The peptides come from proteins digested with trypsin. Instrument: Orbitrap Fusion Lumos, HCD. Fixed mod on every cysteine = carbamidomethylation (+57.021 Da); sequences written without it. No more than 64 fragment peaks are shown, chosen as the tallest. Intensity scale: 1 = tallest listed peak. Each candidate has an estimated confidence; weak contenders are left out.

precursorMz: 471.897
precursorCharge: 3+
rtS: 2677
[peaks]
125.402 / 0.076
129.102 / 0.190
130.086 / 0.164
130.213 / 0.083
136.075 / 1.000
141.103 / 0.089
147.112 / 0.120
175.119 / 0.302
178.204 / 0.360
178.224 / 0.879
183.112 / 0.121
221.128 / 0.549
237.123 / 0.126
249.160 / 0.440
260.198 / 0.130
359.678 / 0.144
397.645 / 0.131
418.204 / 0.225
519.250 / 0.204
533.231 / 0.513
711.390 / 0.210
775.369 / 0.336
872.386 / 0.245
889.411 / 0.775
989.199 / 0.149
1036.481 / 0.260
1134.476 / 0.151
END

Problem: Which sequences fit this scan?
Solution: IYTFNK[GG]DQDR
Certainty: 99%

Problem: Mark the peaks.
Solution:
  136.075 immonium Y
  175.119 y1+
  249.160 a2+
  418.204 y3+
  533.231 y4+
  775.369 y5+
  872.386 y6-NH3+
  889.411 y6+
  1036.481 y7+